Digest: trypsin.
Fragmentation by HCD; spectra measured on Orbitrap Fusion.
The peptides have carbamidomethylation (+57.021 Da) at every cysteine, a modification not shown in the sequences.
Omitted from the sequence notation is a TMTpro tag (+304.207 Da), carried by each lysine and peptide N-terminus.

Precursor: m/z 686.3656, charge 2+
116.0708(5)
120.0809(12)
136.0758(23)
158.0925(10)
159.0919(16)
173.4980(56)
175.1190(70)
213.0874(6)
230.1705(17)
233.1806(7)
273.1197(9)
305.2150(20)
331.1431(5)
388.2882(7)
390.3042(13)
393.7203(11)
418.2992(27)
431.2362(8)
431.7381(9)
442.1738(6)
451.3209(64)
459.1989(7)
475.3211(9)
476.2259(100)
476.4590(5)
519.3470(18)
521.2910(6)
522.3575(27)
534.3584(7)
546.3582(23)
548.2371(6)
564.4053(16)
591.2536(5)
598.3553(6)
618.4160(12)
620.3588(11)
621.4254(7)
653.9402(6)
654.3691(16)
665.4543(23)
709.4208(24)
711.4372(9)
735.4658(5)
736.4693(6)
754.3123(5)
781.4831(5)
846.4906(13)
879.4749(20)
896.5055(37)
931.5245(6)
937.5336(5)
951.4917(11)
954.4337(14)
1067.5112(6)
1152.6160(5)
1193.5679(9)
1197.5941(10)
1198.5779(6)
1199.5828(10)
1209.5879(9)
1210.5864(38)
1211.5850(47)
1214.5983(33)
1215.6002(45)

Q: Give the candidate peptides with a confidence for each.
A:
- LTVYDWDR	99%

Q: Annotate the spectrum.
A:
136.0758: imm. Y
158.0925: y1-NH3
159.0919: imm. W
175.1190: y1
273.1197: y2-NH3
305.2150: whole tag
390.3042: a1
418.2992: b1
459.1989: y3-NH3
476.2259: y3
519.3470: b2
591.2536: y4
618.4160: b3
754.3123: y5
781.4831: b4
896.5055: b5
954.4337: y7

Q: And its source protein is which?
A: Myoferlin (Myof, Q69ZN7), residues 440 to 447.

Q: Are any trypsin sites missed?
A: No site was missed.